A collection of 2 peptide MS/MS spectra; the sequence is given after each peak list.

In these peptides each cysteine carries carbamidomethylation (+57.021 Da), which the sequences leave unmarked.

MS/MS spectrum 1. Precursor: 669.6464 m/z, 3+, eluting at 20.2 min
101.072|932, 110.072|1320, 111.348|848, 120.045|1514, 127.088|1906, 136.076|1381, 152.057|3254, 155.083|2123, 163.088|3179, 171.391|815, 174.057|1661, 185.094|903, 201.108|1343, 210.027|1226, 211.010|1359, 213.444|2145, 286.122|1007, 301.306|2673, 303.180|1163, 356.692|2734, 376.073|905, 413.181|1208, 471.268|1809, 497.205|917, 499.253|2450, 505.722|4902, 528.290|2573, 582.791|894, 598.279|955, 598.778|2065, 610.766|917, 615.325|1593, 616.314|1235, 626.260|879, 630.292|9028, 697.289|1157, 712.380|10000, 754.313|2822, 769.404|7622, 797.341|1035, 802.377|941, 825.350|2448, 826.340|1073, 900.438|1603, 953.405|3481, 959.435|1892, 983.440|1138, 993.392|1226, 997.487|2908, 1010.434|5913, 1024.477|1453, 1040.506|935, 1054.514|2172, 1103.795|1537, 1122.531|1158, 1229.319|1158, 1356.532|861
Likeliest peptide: [-17.0265]-QGDRGEAGAQGPMGPSGPAGAR 99%
Calculated monoisotopic mass: 2005.9024 Da
Matched intensity: 59%
Protein's organism: Homo sapiens
Fragment assignments: 101.072 (imm. Q), 127.088 (GP-CO internal), 155.083 (GP internal), 185.094 (PS internal), 286.122 (GPM internal), 303.180 (y3+), 356.692 (y8++), 413.181 (b9++), 471.268 (y5+), 497.205 (b5+), 499.253 (y11++), 505.722 (b11++), 528.290 (y6+), 582.791 (y13-H2O++), 610.766 (b13-H2O++), 615.325 (y7+), 626.260 (b6+), 697.289 (b7+), 712.380 (y8+), 754.313 (b8+), 769.404 (y9+), 825.350 (b9+), 826.340 (b9+ isotope), 900.438 (y10+), 953.405 (b10+), 993.392 (b11-NH3+), 997.487 (y11+), 1010.434 (b11+), 1054.514 (y12+)

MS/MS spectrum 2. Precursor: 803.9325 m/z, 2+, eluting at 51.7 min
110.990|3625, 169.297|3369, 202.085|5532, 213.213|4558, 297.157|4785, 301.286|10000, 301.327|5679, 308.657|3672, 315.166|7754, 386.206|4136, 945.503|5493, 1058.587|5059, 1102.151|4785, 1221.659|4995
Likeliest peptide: NSIAYLDEAAGNLKK 90%
Calculated monoisotopic mass: 1605.8362 Da
Matched intensity: 51%
Protein's organism: Homo sapiens
Fragment assignments: 202.085 (b2+), 297.157 (b3-H2O+), 315.166 (b3+), 386.206 (b4+), 945.503 (y9+), 1058.587 (y10+), 1221.659 (y11+)

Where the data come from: Species of origin: Homo sapiens. An ex vivo human osteochondral explant model of post-traumatic osteoarthritis was used to study how injury plus inflammatory cytokines, with or without dexamethasone, affect cartilage and bone catabolism, and to find biomarkers of disease and drug response. Explants from several donors were left untreated, given dexamethasone, injured and exposed to TNF-alpha/IL-6/sIL-6R, or injured plus cytokines plus dexamethasone for 21 days. Pooled culture medium and cartilage tissue were analysed by label-free proteomics. Conditions of this sample: material: explant culture medium; clinical group: normal (Collins grade 0-1); treatment: no treatment; time: pooled medium days 3-21; medium: low-glucose phenol red-free DMEM. Proteins were subjected to digestion with trypsin. Recorded with HCD fragmentation (instrument: Q Exactive HF-X).